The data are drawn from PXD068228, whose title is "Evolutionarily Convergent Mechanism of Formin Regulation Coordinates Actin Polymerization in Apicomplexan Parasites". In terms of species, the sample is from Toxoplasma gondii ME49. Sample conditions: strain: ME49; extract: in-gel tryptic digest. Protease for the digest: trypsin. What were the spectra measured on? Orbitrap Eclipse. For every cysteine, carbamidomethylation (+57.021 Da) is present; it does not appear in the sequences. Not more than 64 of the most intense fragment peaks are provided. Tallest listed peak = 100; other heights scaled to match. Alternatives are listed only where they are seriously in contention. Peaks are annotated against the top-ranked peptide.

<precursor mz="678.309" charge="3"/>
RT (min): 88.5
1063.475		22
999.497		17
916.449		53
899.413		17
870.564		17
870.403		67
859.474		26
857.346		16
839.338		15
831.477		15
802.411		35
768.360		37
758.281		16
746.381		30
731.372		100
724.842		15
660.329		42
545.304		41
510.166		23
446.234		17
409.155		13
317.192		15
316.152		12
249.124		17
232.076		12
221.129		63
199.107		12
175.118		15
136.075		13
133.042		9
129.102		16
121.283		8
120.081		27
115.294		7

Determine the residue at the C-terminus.
The residue is arginine (R).

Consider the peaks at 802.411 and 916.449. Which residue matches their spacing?
The match is asparagine (N): gap 114.038, residue mass 114.043.

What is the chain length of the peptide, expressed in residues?
18 residues.

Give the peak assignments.
m/z 175.118: y1 +R
m/z 317.192: y3 +AA
m/z 446.234: y4 +E
m/z 545.304: y5 +V
m/z 660.329: y6 +D
m/z 731.372: y7 +A
m/z 802.411: y8 +A
m/z 916.449: y9 +N
m/z 1063.475: y10 +M[Oxidation]
m/z 249.124: b2 +TF
m/z 409.155: b3 +C
m/z 758.281: b6 +AYD
m/z 857.346: b7 +V
m/z 899.413: y9-NH3
m/z 768.360: y14-H2O++
m/z 839.338: b7-H2O
m/z 221.129: a2
m/z 232.076: int CA
m/z 510.166: int CAYD
m/z 120.081: imm. F
m/z 133.042: imm. C(cam)
m/z 136.075: imm. Y

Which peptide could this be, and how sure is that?
TFCAYDVIM[Oxidation]NAADVEAAR - 0.99

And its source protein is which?
GAP40 protein (GAP40, A0A125YP06), residues 316 to 333.

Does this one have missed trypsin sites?
Missed sites: 0.